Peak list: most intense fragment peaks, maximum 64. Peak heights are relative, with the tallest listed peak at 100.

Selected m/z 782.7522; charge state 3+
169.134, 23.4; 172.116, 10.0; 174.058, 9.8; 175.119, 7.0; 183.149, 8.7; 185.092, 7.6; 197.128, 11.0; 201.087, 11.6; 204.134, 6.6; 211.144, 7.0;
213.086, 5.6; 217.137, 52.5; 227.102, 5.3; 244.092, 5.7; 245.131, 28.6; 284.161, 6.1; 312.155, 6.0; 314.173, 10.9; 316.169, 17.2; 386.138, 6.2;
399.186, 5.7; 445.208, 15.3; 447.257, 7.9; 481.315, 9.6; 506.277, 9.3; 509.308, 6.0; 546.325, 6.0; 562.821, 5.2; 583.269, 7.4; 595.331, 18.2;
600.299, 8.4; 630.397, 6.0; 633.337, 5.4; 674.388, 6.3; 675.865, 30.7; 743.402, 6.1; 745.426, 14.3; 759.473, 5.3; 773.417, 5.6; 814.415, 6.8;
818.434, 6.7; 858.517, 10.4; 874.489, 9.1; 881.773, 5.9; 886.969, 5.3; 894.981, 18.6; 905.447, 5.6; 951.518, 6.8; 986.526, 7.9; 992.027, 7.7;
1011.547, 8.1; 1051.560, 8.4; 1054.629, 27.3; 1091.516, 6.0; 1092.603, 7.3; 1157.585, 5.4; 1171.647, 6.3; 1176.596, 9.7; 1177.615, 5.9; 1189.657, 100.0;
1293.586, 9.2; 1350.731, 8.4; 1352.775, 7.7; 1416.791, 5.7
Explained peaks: [(204.134, "y2 +GK"), (447.257, "y4 +KD"), (546.325, "y5 +V"), (674.388, "y6 +Q"), (745.426, "y7 +A"), (1092.603, "y10 +SFI"), (1189.657, "y11 +P"), (595.331, "y11^2"), (1416.791, "y13 +NI"), (773.417, "y14^2 +E"), (894.981, "y17^2 +GSV"), (951.518, "y18^2 +I"), (1051.560, "y20^2 +AE"), (245.131, "b2 +ML"), (316.169, "b3 +A"), (445.208, "b4 +E"), (1157.585, "b11"), (1171.647, "y11-H2O"), (217.137, "a2"), (183.149, "internal-IP-CO"), (185.092, "internal-PS"), (201.087, "internal-AE"), (211.144, "internal-IP"), (244.092, "internal-EN"), (314.173, "internal-LAE")]
Leading candidate: MLAEIGSVENIPSFIAQVKDGK - very high
Elemental formula: C104H172N26O33S
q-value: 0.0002
From protein: Citrate synthase (gltA, Q0RUE9)
Position in protein: 280-301
Measured neutral mass: 2345.235 Da
Order not shown by the fragments: M1-L2, G6-V8, N10-I11, S13-I15, K19-D20, G21-K22

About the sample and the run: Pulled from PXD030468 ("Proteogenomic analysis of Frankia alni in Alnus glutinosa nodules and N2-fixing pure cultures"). The sample is from Frankia alni. Conditions of this sample: strain: ACN14a. Proteins were cut into peptides with trypsin. Spectrometer: Q Exactive HF.